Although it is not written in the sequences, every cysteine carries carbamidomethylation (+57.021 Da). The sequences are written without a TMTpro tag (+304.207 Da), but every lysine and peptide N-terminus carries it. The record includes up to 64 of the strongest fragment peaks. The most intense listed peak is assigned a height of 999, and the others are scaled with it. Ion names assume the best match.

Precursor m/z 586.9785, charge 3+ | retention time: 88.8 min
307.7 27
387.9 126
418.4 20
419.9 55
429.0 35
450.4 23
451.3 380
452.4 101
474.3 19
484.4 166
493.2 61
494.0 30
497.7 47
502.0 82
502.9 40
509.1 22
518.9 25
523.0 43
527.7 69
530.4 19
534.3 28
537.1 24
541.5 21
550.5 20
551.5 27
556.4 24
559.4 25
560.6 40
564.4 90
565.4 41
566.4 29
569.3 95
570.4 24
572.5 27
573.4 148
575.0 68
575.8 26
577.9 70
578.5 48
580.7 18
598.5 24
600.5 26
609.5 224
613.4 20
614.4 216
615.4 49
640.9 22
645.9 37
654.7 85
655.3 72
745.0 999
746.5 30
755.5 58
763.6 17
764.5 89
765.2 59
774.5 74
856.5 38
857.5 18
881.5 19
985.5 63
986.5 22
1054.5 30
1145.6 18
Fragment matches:
y1	451.3
y2	614.4
b6-H2O²⁺	484.4
b7²⁺	573.4
y3²⁺	387.9
a3 or b7-H2O²⁺	564.4
b8²⁺	654.7
y3	774.5
b6	985.5
b4	755.5
y2+i	615.4
b5	856.5
y2²⁺	307.7
b1	418.4
b7	1145.6
b5+i	857.5
Peptide call: LSSYTECYK [near certain, 99%]
Mods: only the fixed ones
Bonds covered: 6 of 8
Stretches of unproven order: S2-Y4

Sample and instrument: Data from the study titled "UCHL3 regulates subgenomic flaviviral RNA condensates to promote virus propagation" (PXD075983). Organism: Homo sapiens. The study asks which host proteins associate with Zika virus subgenomic flaviviral RNA (sfRNA) during infection. HEK293 cells expressing a BoxB-tagged sfRNA or a control RNA motif together with the BASU biotin ligase were infected with Zika virus or mock-infected, and biotinylated proteins were captured on streptavidin and quantified by isobaric-labelled LC-MS/MS. Conditions of this sample: strain: HEK293; material: streptavidin pulldown of cell lysate; extract: biotinylated proteins (BASU proximity labelling, streptavidin enrichment); mixed conditions: ZIKV sfRNA-BoxB or control RNA motif, Zika virus or mock infection. The sample was digested using trypsin. For these measurements the instrument was Q Exactive HF and fragmentation was done by CID. MS2 resolution: low (0.5 m/z tolerance).